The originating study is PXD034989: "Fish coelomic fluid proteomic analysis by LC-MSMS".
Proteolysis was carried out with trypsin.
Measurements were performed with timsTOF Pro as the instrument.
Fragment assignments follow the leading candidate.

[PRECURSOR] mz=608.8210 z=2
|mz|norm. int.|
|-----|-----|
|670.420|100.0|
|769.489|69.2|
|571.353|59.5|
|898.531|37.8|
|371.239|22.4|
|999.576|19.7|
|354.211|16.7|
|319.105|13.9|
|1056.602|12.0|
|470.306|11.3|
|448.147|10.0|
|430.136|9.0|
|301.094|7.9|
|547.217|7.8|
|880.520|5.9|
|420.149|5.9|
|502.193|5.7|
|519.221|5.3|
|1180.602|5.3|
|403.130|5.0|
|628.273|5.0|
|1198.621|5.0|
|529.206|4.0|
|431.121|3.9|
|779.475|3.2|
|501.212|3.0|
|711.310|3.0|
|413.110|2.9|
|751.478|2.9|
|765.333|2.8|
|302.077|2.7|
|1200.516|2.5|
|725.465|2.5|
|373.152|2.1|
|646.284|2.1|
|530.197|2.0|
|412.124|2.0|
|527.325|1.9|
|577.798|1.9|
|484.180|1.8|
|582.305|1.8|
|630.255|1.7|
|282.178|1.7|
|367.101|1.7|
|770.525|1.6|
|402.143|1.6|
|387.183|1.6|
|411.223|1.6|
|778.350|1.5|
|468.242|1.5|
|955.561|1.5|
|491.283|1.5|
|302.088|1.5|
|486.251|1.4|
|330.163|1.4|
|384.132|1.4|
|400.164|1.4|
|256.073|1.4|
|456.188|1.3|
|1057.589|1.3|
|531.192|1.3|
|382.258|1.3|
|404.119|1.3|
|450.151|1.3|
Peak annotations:
371.239	y3 +PVR
470.306	y4 +V
571.353	y5 +T
670.420	y6 +V
769.489	y7 +V
898.531	y8 +E
999.576	y9 +T
1056.602	y10 +G
319.105	b3 +C[Carbamidomethyl]GT
448.147	b4 +E
547.217	b5 +V
646.284	b6 +V
354.211	y3-17
751.478	y7-18
880.520	y8-18
491.283	y9-18(2+)
301.094	b3-18
430.136	b4-18
529.206	b5-18
628.273	b6-18
519.221	a5
330.163	internal-TEV
387.183	internal-GTEV
Sequence: C[Carbamidomethyl]GTEVVTVPVR, probability 99%
Modifications: carbamidomethylation on C1
Chemical formula: C51H89N15O17S
Intensity explained: 82%
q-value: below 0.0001
Precursor neutral mass: 1215.627 Da
Residues the ladder does not order: P9-R11